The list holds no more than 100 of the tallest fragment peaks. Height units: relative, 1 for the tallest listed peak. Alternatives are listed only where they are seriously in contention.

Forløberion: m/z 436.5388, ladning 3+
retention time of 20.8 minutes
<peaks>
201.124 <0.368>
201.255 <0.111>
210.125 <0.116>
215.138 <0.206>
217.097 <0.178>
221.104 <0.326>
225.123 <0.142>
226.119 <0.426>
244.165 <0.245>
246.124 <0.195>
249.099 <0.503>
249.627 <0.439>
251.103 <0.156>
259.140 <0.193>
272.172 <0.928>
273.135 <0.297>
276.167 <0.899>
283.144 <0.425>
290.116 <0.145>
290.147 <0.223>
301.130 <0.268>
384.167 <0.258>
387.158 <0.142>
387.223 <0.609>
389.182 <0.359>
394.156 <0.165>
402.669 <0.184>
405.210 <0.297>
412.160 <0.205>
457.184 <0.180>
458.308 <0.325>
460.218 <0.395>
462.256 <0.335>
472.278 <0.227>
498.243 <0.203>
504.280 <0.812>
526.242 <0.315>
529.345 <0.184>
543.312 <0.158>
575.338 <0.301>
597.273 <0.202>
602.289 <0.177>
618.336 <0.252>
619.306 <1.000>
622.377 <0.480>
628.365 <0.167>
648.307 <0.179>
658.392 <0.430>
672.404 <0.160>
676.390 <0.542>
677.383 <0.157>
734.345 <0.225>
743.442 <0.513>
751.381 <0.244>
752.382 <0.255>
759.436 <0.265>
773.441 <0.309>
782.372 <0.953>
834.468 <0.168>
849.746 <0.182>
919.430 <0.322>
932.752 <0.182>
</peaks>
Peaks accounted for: 226.119 [b2], 259.140 [y2-17], 276.167 [y2], 389.182 [b3], 394.156 [b6-17^2], 402.669 [b6^2], 405.210 [y3], 460.218 [y7^2], 504.280 [y4], 526.242 [b4], 619.306 [y5], 782.372 [y6], 919.430 [y7]
Proposed peptide: PQYHYDVETR (99%)
Chemical formula: C58H82N16O19
Mass error: +0.3 ppm
Share of listed intensity explained: 32%
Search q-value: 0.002
Protein's organism: Galleria mellonella
Termini: one end was not made by the enzyme

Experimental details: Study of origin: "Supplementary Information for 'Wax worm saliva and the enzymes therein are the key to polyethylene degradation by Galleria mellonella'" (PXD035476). Source species: Galleria mellonella. The sample: material: saliva; time: larva; medium: beeswax. Protease for the digest: trypsin. What were the spectra measured on? Q Exactive HF.